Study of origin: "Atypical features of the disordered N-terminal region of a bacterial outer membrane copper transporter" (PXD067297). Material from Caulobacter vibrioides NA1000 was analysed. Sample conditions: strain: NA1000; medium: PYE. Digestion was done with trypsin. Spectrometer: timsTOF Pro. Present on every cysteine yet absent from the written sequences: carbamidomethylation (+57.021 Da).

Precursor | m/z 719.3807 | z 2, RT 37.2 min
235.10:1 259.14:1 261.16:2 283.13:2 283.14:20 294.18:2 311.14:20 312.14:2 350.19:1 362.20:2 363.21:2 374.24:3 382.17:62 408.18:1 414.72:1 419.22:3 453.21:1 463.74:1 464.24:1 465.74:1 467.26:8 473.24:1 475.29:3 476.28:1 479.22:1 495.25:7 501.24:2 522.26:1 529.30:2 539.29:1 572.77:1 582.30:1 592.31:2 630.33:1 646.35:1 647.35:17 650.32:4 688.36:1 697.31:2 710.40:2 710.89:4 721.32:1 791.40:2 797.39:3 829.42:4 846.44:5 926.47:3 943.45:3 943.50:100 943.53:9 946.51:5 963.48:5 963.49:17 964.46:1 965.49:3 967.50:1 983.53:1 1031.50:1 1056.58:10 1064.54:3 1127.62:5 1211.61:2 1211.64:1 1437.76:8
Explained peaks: 294.18 is y2+ +FK, 647.35 is y5+ +PQQ, 846.44 is y7+ +QA, 943.50 is y8+ +P, 1056.58 is y9+ +L, 1127.62 is y10+ +A, 311.14 is b2+ +FY, 382.17 is b3+ +A, 495.25 is b4+ +L, 592.31 is b5+ +P, 791.40 is b7+ +QA, 630.33 is y5-NH3+, 829.42 is y7-NH3+, 926.47 is y8-NH3+, 463.74 is y8-NH3++, 283.14 is a2+, 467.26 is a4+, 501.24 is int(PQQF), 522.26 is int(PQAPQ), 650.32 is int(PQAPQQ), 464.24 is y8-NH3++ iso1
Peptide matches:
1. FYALPQAPQQFK	99%
Modifications: none
Calculated mass: 1436.7452 Da
Intensity explained: 72%
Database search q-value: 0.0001
Apparently also in the isolation window: ILFTPAVNYNTGK/2 at m/z 719.39, with 374.24 is b3+, 419.22 is y4+, 963.49 is y9+, 1064.54 is y10+, 1211.61 is y11+